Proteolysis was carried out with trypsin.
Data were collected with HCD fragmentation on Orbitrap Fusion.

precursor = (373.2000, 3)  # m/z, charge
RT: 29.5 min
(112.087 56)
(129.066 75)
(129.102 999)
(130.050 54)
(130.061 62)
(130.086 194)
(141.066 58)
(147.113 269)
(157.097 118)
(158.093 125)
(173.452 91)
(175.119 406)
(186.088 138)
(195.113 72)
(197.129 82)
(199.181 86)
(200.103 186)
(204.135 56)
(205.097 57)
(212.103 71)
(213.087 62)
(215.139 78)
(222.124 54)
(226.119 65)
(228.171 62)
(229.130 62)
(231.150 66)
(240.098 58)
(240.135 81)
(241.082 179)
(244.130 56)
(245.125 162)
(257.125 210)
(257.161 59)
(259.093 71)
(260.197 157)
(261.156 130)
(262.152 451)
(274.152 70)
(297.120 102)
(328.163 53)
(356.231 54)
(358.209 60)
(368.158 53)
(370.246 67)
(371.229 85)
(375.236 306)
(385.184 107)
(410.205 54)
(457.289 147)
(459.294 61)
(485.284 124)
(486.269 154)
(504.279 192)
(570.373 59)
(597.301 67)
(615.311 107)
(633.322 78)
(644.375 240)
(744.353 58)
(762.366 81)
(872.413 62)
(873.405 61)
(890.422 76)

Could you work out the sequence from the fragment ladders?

From precursor m/z 373.2000 and charge 3+, the neutral mass comes to 1116.578 Da.

y ladder as read from the C-terminus, with water plus a proton (19.018) as the base:
y1 175.119: +156.101 = R
y2 262.152: +87.033 = S
y3 375.236: +113.084 = L/I
y4 504.279: +129.043 = E
y5 633.322: +129.043 = E
y6 762.366: +129.044 = E
y7 890.422: +128.056 = Q
The gap from the last y ion to the whole peptide (MH+) is 227.16, which corresponds to possibly K + V

We read the b series from the N-terminus, starting from a proton (1.007):
b2 228.171: +227.164 = possibly K + V
b3 356.231: +128.060 = Q

Putting the steps together: <gap 227.164>QEEELSR. This is not a full sequence. Any L could be I.

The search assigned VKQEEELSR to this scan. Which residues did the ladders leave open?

VK weighs 227.163, for the gap of 227.164.
Peptide mass: 1116.578 Da (calculated).

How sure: 99%
Matched peaks:
mz,ion
112.087,imm(R-NH3)
158.093,y1-NH3
175.119,y1
228.171,b2
244.130,y4-NH3++
245.125,y2-NH3
262.152,y2
356.231,b3
358.209,y3-NH3
375.236,y3
486.269,y4-H2O
504.279,y4
615.311,y5-H2O
633.322,y5
744.353,y6-H2O
762.366,y6
872.413,y7-H2O
873.405,y7-NH3
890.422,y7